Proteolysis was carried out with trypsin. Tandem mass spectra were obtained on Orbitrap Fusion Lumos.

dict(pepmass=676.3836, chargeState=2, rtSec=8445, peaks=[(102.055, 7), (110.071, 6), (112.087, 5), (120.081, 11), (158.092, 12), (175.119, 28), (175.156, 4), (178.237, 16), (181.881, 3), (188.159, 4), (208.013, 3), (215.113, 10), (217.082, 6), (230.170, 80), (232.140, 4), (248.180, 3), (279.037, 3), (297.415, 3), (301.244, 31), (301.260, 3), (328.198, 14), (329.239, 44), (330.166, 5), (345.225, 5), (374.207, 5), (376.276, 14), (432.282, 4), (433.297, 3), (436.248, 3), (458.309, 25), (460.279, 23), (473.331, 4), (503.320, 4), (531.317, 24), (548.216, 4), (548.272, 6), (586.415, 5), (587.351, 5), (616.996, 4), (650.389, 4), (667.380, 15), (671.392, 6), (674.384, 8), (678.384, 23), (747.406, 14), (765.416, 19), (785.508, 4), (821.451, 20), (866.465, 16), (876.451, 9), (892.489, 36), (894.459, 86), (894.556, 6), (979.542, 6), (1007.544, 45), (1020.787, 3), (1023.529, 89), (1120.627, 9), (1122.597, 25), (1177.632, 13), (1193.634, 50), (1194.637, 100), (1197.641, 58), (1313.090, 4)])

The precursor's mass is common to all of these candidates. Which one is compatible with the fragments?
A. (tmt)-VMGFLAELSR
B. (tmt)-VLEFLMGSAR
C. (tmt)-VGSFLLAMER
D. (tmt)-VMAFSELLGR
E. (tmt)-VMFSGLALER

(tmt)-VMAFSELLGR, candidate D.

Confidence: 0.99
Assignments: immonium E (102.06) | immonium R-NH3 (112.09) | immonium F (120.08) | y1-NH3 (158.09) | y1 (175.12) | y2-NH3 (215.11) | internal-SE (217.08) | intact tag (230.17) | y2 (232.14) | a1 (301.24) | y3-NH3 (328.20) | b1 (329.24) | internal-SEL (330.17) | y3 (345.23) | a2 (432.28) | y4 (458.31) | b2 (460.28) | a3 (503.32) | b3 (531.32) | y5 (587.35) | a4 (650.39) | precursor-H2O 2+ (667.38) | y6 (674.38) | b4 (678.38) | b5-H2O (747.41) | b5 (765.42) | y7 (821.45) | a6 (866.47) | b6-H2O (876.45) | y8 (892.49) | b6 (894.46) | a7 (979.54) | b7 (1007.54) | y9 (1023.53) | b8 (1120.63)